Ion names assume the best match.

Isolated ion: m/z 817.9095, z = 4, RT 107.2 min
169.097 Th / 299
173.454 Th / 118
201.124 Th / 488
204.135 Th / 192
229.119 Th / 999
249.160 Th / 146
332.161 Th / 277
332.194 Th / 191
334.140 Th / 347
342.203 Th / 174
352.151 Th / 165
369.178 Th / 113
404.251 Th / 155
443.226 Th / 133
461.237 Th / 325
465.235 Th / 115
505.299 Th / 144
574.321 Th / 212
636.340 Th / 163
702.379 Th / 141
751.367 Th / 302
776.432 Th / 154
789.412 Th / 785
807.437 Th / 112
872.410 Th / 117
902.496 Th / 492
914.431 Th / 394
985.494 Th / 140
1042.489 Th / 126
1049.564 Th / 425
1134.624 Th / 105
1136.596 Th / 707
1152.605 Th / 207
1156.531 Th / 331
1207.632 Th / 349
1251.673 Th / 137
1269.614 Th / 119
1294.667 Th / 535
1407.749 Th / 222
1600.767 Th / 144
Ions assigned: 404.25 y(4); 505.30 y(5) +T; 636.34 y(6) +M; 751.37 y(7) +D; 914.43 y(8) +Y; 1042.49 y(9) +Q; 1156.53 y(10) +N; 1269.61 y(11) +L; 1600.77 y(14) +PAY; 352.15 b(3) +STY; 465.24 b(4) +L; 807.44 b(7) +VSR; 1152.61 b(10) +PTF; 1251.67 b(11) +V; 334.14 b(3)-18; 332.16 int PAY
Assignment: STYLVSRPTFVAC[Carbamidomethyl]SVPAYLNQYDMTSGLK
Confidence: 0.99
Modifications: carbamidomethylation on C13
Explained intensity: 30%
Backbone bonds with an ion: 14 of 28
Species: Fusobacterium nucleatum
Order taken from the database: S1-Y3, V5-R7, P8-F10, A12-V15, P16-Y18, S26-K29
Likely also present: VELSASFLSQIEQGK (2+), giving 204.14 y(2); 229.12 b(2); 332.19 y(3); 342.20 b(3); 461.24 y(4); 574.32 y(5); 702.38 y(6); 789.41 y(7); 902.50 y(8); 1049.56 y(9); 1136.60 y(10); 1207.63 y(11); 1294.67 y(12); 1407.75 y(13)

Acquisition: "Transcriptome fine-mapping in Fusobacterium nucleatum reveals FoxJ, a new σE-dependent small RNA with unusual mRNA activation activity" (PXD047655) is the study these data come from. Origin (species): Fusobacterium nucleatum subsp. nucleatum ATCC 23726. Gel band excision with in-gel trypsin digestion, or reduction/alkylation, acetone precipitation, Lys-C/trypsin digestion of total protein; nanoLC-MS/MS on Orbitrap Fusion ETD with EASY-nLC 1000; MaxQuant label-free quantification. The sample: strain: ATCC 23726; material: cells; genome: NZ_CP028109.1. Enzymatic digestion was performed using trypsin. Instrument used: Orbitrap Fusion. Fragmentation used: HCD.